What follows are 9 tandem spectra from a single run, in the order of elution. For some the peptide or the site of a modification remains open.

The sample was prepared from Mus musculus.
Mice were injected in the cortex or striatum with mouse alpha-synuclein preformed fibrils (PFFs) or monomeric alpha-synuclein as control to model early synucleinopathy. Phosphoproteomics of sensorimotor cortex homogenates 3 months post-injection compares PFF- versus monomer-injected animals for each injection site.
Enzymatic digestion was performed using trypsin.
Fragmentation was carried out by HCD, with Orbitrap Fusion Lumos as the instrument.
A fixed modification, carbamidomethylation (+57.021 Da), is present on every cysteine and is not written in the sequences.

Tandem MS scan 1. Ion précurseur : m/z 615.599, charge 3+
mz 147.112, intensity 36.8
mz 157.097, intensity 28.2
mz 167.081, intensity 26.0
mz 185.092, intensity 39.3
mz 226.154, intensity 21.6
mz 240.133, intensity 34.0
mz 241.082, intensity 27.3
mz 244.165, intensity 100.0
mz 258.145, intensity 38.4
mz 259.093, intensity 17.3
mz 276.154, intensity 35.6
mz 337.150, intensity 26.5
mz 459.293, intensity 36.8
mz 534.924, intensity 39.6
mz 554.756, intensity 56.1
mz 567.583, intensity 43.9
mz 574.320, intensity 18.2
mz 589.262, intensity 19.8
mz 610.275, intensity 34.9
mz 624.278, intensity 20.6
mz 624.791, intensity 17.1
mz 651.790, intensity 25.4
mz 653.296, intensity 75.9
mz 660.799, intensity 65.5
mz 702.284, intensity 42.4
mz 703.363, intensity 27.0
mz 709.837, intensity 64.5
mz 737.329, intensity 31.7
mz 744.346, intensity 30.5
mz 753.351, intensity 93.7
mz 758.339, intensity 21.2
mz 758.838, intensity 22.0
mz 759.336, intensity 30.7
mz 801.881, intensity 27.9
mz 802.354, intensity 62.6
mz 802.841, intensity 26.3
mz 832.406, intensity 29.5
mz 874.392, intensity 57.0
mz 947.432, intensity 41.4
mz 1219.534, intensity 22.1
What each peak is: {"147.112": "y(1) +K", "276.154": "y(2) +E", "737.329": "y(7)", "874.392": "y(8) +H", "554.756": "y(10)++ +PH", "702.284": "y(13)++ +GAS(ph)", "758.838": "y(14)++ +L", "802.354": "y(15)++ +S", "567.583": "y(16)+++ +P", "258.145": "y(2)-H2O", "589.262": "y(11)-H3PO4++", "624.791": "y(12)-H3PO4++", "653.296": "y(13)-H3PO4++", "709.837": "y(14)-H3PO4++", "753.351": "y(15)-H3PO4++", "801.881": "y(16)-H3PO4++", "157.097": "internal-SP-CO", "167.081": "internal-SP-H2O", "185.092": "internal-SP", "241.082": "internal-EE-H2O", "259.093": "internal-EE", "759.336": "y(14)++ iso1"}
Sequences that fit:
1) GSPSLGAS(ph)PHHSSTGEEK | 99%
Calculated monoisotopic mass: 1843.7738 Da | Cleavages seen: 9 of 17 | Protein: Rab11 family-interacting protein 5 (Rab11fip5, Q8R361) | Taxon: Mus musculus

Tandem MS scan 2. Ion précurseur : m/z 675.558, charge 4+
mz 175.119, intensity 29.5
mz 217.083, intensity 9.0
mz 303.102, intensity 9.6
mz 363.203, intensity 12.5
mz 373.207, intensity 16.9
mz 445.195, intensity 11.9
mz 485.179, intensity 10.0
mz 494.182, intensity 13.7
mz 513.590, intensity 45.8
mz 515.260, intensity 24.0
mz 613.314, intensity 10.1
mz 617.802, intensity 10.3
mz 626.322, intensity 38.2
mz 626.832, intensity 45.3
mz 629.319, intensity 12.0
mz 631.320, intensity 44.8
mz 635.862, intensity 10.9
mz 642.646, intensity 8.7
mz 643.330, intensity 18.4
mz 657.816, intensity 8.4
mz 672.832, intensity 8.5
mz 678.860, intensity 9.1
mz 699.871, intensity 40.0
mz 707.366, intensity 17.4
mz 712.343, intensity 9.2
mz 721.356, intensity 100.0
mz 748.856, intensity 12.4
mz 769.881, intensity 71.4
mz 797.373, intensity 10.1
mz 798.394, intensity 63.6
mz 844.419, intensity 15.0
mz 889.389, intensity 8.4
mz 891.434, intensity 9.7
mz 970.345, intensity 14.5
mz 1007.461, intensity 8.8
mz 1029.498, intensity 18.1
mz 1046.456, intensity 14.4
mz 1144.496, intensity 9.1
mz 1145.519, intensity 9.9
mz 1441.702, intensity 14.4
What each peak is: {"175.119": "y(1) +R", "707.366": "y(6)", "844.419": "y(7) +H", "1029.498": "y(9) +GQ", "515.260": "y(9)++", "629.319": "y(11)++ +LD", "672.832": "y(12)++ +S", "1441.702": "y(13) +P", "721.356": "y(13)++", "769.881": "y(14)++ +P", "513.590": "y(14)+++", "798.394": "y(15)++ +G", "891.434": "y(17)++ +SV", "712.343": "y(13)-H2O++", "494.182": "b(8)-H2O++", "217.083": "internal-ES"}
Sequences that fit:
1) QLS(ph)HDQESVGPPSLDGQHSSKTER | 70%
2) QLSHDQES(ph)VGPPSLDGQHSSKTER | 15%
The site of the modification is ambiguous.
Protein: Rho GTPase-activating protein 21 (Arhgap21, Q6DFV3) | Taxon: Mus musculus

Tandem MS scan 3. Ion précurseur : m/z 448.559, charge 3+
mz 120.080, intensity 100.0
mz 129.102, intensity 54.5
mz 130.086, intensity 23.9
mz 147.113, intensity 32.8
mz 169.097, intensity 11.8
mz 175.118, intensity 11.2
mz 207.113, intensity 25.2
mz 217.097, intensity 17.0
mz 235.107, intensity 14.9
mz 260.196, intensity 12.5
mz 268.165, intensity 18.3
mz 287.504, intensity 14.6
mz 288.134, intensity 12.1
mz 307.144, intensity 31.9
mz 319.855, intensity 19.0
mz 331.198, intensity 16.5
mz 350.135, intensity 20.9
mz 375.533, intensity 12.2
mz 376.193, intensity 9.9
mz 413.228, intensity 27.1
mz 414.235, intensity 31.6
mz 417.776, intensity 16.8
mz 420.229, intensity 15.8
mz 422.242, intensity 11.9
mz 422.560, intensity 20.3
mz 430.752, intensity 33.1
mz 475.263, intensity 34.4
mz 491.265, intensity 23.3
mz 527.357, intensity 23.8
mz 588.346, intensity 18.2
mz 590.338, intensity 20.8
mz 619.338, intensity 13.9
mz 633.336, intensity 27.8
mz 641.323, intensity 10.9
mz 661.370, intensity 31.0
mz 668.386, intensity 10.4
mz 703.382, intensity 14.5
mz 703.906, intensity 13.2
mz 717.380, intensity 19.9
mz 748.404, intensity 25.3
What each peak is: {"147.113": "y(1) +K", "331.198": "y(3) +PS", "129.102": "y(1)-H2O", "130.086": "y(1)-NH3", "414.235": "y(4)-H3PO4", "350.135": "internal-SDF", "120.080": "imm(F)"}
Sequences that fit:
1) ISDFLQKT(ph)PSK | 85%
Calculated monoisotopic mass: 1342.6534 Da | Cleavages seen: 2 of 10 | Protein: TBC1 domain family member 9B (Tbc1d9b, Q5SVR0) | Taxon: Mus musculus
Another precursor seems to contribute: FSAVALCK [z=2] - b(2) 235.107, y(2) 307.144, y(3) 420.229, y(4) 491.265, y(6) 661.370, y(7) 748.404

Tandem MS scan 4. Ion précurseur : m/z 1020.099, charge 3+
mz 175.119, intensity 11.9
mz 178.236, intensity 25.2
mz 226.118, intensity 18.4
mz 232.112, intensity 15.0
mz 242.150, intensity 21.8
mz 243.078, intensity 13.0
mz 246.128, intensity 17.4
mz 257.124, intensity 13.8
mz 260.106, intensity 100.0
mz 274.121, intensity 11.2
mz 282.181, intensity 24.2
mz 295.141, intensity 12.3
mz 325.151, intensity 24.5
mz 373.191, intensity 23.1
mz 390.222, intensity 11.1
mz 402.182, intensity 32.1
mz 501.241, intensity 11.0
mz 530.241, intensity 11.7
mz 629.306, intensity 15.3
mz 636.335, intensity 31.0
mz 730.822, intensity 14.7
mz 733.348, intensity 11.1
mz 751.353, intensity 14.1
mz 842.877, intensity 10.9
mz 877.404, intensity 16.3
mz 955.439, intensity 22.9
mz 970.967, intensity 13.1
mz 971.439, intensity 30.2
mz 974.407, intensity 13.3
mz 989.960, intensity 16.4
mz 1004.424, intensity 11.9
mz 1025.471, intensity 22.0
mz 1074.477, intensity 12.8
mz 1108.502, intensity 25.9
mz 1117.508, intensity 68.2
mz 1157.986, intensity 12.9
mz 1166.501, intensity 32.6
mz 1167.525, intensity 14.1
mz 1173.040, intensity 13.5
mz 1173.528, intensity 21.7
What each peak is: {"636.335": "y(6)", "751.353": "y(7) +D", "1004.424": "y(19)++", "260.106": "b(2) +VC", "373.191": "b(3) +L", "501.241": "b(4) +Q", "629.306": "b(5) +Q", "733.348": "y(7)-H2O", "877.404": "y(9)-H3PO4", "842.877": "y(17)-H3PO4++", "955.439": "y(19)-H3PO4++", "1166.501": "y(23)-H3PO4++", "232.112": "a(2)", "402.182": "internal-CLQ", "530.241": "internal-CLQQ"}
Sequences that fit:
1) VCLQQPSAS(ph)PQGGSSFESRGS(ph)DTGSMLK | 25%
2) VCLQQPSAS(ph)PQGGSSFES(ph)RGSDTGSMLK | 15%
3) VCLQQPSAS(ph)PQGGSS(ph)FESRGSDTGSMLK | 10%
4) VCLQQPSAS(ph)PQGGS(ph)SFESRGSDTGSMLK | 10%
The site of the modification is ambiguous.

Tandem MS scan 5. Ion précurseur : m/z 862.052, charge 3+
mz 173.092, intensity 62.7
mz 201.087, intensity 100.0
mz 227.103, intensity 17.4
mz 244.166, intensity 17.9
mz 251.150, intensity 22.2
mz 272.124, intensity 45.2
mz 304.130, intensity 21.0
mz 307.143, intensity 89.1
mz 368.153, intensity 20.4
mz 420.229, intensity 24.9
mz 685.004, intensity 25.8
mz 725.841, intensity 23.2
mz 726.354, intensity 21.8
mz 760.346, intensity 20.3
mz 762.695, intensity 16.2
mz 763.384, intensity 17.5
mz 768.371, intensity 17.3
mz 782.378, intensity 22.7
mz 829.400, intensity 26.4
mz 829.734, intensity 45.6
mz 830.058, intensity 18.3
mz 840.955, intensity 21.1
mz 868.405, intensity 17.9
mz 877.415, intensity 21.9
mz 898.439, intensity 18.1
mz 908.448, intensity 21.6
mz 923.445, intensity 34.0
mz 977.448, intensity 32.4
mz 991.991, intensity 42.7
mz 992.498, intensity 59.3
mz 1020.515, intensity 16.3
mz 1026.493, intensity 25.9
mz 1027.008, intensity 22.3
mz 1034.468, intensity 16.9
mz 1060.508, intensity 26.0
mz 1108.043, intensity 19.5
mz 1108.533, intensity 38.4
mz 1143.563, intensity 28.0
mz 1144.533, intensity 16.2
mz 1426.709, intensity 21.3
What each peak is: {"307.143": "y(2) +CK", "420.229": "y(3) +I", "923.445": "y(7)", "1060.508": "y(8) +H", "991.991": "y(16)++", "201.087": "b(2) +AE", "272.124": "b(3) +A", "1026.493": "y(17)-H3PO4++", "1108.043": "y(18)-H3PO4++", "1143.563": "y(19)-H3PO4++", "1426.709": "b(13)-H3PO4", "782.378": "b(14)-H3PO4++", "977.448": "b(17)-H3PO4++", "173.092": "a(2)", "829.400": "p-H3PO4+++", "251.150": "internal-LH", "829.734": "p-H3PO4+++ iso1", "992.498": "y(16)++ iso1"}
Sequences that fit:
1) AEAYS(ph)PAENREILHCTEIICK | 90%
Calculated monoisotopic mass: 2583.1499 Da | Cleavages seen: 7 of 20 | Protein: ATP-binding cassette sub-family D member 2 (Abcd2, Q61285) | Taxon: Mus musculus

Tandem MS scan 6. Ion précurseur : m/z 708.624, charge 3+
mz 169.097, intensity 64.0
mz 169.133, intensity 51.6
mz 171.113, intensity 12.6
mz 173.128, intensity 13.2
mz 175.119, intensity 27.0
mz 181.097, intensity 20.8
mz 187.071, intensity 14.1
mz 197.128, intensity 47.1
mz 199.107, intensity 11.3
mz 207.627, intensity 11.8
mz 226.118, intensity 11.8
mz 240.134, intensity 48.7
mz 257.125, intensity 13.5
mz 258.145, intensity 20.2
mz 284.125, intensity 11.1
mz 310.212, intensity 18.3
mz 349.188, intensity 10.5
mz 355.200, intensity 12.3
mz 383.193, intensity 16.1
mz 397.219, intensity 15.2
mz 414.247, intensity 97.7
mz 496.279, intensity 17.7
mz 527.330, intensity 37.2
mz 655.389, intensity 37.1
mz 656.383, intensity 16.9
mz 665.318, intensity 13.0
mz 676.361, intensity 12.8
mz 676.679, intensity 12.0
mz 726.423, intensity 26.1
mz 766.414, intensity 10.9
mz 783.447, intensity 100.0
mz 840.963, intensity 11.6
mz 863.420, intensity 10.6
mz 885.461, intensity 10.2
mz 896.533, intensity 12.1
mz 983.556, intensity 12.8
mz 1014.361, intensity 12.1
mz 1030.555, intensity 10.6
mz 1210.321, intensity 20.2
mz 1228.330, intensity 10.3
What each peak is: {"175.119": "y(1) +R", "414.247": "y(4) +PAA", "207.627": "y(4)++", "527.330": "y(5) +L", "655.389": "y(6) +Q", "726.423": "y(7) +A", "783.447": "y(8) +G", "896.533": "y(9) +L", "983.556": "y(10) +S", "1228.330": "b(9)", "397.219": "y(4)-NH3", "355.200": "y(7)-NH3++", "766.414": "y(8)-NH3", "1210.321": "b(9)-H2O", "169.097": "internal-PA", "171.113": "internal-LG", "240.134": "internal-PAA", "257.125": "internal-GAQ", "258.145": "internal-EK"}
Sequences that fit:
1) (ac)-MEKS(ph)S(ph)SCESLGAQLPAAR | 30%
2) (ac)-MEKSS(ph)S(ph)CESLGAQLPAAR | 30%
3) (ac)-MEKS(ph)SS(ph)CESLGAQLPAAR | 30%
The site of the modification is ambiguous.
Protein: Phosphatidylinositol-3,5-bisphosphate 3-phosphatase MTMR2 (Mtmr2, Q9Z2D1) | Taxon: Mus musculus

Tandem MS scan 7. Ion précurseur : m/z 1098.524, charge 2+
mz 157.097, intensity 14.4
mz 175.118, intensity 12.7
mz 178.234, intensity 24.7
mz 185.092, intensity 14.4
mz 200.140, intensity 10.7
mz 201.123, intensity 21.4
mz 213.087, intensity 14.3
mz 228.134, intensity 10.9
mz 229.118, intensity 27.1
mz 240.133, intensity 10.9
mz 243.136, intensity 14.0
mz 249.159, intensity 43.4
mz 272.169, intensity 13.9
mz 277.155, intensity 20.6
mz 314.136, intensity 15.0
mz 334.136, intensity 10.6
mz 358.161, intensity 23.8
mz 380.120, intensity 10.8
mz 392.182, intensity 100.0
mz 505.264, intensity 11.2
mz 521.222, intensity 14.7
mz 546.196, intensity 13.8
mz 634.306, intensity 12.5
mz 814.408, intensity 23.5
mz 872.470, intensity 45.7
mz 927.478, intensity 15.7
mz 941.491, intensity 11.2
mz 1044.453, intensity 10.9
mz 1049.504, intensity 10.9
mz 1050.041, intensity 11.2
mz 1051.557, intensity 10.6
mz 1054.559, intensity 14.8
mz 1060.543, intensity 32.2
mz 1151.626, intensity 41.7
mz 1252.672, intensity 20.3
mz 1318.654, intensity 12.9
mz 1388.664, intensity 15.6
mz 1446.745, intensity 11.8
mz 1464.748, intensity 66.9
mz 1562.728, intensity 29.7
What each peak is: {"872.470": "y(7)", "1562.728": "y(13)", "277.155": "b(2) +YI", "392.182": "b(3) +D", "505.264": "b(4) +L", "634.306": "b(5) +E", "941.491": "y(8)-H3PO4", "1151.626": "y(10)-H3PO4", "1252.672": "y(11)-H3PO4", "1464.748": "y(13)-H3PO4", "249.159": "a(2)", "185.092": "internal-PD-CO", "201.123": "internal-ID-CO", "213.087": "internal-PD", "229.118": "internal-ID", "314.136": "internal-PDT", "358.161": "internal-DLE"}
Sequences that fit:
1) YIDLEPDTPLS(ph)PEELKEK | 99%
Calculated monoisotopic mass: 2195.0287 Da | Cleavages seen: 5 of 17 | Protein: Pleckstrin homology domain-containing family A member 6 (Plekha6, Q7TQG1) | Taxon: Mus musculus

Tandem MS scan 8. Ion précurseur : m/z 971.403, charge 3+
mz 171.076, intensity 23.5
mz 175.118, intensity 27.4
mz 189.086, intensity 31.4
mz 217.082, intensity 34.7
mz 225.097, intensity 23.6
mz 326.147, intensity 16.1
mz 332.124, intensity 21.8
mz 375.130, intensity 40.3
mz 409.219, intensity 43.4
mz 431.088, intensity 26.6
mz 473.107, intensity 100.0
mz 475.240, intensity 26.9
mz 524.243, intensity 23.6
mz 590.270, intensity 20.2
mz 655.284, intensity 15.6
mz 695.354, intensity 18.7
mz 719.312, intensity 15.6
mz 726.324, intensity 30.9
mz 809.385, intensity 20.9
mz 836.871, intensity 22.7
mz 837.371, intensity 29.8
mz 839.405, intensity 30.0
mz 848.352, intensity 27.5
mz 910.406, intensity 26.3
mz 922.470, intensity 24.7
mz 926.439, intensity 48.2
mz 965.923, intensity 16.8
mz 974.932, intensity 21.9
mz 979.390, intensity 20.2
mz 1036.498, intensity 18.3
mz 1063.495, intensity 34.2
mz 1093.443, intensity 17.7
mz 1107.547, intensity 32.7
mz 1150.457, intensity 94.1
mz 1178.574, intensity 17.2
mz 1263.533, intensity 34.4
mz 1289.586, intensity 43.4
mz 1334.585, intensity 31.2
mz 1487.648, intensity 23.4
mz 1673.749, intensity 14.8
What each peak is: {"175.118": "y(1) +R", "409.219": "y(3) +FS", "524.243": "y(4) +D", "655.284": "y(5) +M", "726.324": "y(6) +A", "839.405": "y(7) +L", "926.439": "y(8) +S", "1063.495": "y(9) +H", "1289.586": "y(11) +PE", "217.082": "b(2) +SE", "1487.648": "y(13)-H3PO4", "836.871": "y(15)-H3PO4++", "910.406": "y(16)-H3PO4++", "974.932": "y(17)-H3PO4++", "848.352": "b(8)-H2O", "189.086": "a(2)", "225.097": "internal-HS", "837.371": "y(15)-H3PO4++ iso1"}
Sequences that fit:
1) SEQSSM(ox)SIEFGQES(ph)PEHSLAMDFSR | 99%
Calculated monoisotopic mass: 2911.1678 Da | Cleavages seen: 10 of 24 | Protein: Microtubule-associated protein 1B (Map1b, P14873) | Taxon: Mus musculus

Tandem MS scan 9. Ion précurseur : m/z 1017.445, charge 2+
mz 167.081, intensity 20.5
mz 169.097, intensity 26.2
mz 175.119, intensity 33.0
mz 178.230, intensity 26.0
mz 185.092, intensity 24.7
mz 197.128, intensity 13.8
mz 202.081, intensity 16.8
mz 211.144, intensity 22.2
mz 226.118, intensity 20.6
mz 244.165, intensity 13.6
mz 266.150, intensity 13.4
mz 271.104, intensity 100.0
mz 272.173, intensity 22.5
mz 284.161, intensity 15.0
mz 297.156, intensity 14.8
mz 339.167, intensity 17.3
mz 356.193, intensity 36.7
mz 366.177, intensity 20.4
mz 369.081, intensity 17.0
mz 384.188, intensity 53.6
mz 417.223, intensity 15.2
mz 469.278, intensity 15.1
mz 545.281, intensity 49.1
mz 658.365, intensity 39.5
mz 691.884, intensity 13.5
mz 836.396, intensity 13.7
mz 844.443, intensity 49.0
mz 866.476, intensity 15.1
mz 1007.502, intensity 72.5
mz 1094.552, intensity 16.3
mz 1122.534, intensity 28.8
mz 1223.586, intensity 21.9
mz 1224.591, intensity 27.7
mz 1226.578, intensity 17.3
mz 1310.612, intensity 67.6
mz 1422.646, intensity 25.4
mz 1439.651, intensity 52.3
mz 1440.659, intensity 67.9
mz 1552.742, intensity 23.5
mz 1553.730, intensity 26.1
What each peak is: {"175.119": "y(1) +R", "417.223": "y(3) +NQ", "545.281": "y(4) +Q", "658.365": "y(5) +L", "844.443": "y(6) +W", "1007.502": "y(7) +Y", "1122.534": "y(8) +D", "1223.586": "y(9) +T", "1310.612": "y(10) +S", "1439.651": "y(11) +E", "1552.742": "y(12) +L", "202.081": "b(2) +SN", "369.081": "b(3) +S(ph)", "271.104": "b(3)-H3PO4", "384.188": "b(4)-H3PO4", "356.193": "internal-LQN", "1224.591": "y(9) iso1", "1440.659": "y(11) iso1"}
Sequences that fit:
1) SNS(ph)LLESTDYWLQNQR | 85%
Calculated monoisotopic mass: 2032.8891 Da | Cleavages seen: 13 of 15 | Protein: A-kinase anchor protein SPHKAP (Sphkap, Q6NSW3) | Taxon: Mus musculus